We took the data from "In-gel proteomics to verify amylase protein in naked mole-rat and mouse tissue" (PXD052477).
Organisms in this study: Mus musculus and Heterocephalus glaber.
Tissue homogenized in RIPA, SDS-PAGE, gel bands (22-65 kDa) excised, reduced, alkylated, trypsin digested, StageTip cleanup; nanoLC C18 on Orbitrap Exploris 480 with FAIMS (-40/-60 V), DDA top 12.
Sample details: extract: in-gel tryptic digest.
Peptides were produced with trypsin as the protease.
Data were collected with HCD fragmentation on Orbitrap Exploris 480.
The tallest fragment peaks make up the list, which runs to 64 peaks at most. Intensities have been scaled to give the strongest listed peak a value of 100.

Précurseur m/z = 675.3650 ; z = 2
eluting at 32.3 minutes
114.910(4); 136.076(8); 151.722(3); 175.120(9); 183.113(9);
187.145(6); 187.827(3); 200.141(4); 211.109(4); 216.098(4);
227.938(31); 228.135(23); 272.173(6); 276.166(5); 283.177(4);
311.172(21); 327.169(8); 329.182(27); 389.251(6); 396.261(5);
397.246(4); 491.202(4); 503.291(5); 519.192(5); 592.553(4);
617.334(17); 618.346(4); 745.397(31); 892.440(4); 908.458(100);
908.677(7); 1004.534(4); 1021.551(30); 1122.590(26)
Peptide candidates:
1. LNTIYQNNLTR	0.99
Mods: none
Chemical formula: C58H96N18O19
Mass error: +4.1 ppm
Bonds covered: 9 of 10
Annotated peaks:
y7: 908.458
y6: 745.397
y8: 1021.551
b3: 329.182
y9: 1122.590
b2: 228.135
b3-H2O: 311.172
y5: 617.334
y1: 175.120
immonium Y: 136.076
y3: 389.251
y2: 276.166
y4: 503.291
b2-NH3: 211.109
internal-NT: 216.098
a2: 200.141